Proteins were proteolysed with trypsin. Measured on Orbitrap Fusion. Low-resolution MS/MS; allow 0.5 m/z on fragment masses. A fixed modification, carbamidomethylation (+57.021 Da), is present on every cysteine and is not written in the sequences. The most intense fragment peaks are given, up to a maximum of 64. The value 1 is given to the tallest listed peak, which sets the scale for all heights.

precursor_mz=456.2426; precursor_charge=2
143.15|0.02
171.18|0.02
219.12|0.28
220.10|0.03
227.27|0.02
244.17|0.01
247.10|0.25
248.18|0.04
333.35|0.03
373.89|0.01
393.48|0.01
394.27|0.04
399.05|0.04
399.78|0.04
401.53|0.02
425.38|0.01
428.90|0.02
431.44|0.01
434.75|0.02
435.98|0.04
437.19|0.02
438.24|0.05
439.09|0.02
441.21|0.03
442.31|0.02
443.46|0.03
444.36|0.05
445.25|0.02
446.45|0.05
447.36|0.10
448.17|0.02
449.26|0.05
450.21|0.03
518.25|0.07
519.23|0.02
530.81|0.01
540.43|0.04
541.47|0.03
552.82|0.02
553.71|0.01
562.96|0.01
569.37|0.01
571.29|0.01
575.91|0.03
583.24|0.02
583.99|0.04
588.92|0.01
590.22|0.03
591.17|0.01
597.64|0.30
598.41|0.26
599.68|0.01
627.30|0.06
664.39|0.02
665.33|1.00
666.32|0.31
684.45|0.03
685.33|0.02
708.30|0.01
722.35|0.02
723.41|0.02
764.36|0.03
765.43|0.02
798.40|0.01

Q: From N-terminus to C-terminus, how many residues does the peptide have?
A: A total of 7 residues.

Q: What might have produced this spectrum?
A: {"FVFWQGK": "98%"}

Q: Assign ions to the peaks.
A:
  518.25 y4
  665.33 y5
  764.36 y6
  247.10 b2
  394.27 b3
  219.12 a2
  447.36 prec-H2O^2
  519.23 y4 isotope
  666.32 y5 isotope

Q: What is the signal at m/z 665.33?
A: The m/z 665.33 peak is y5, meaning the last 5 residues (FWQGK), charge 1+.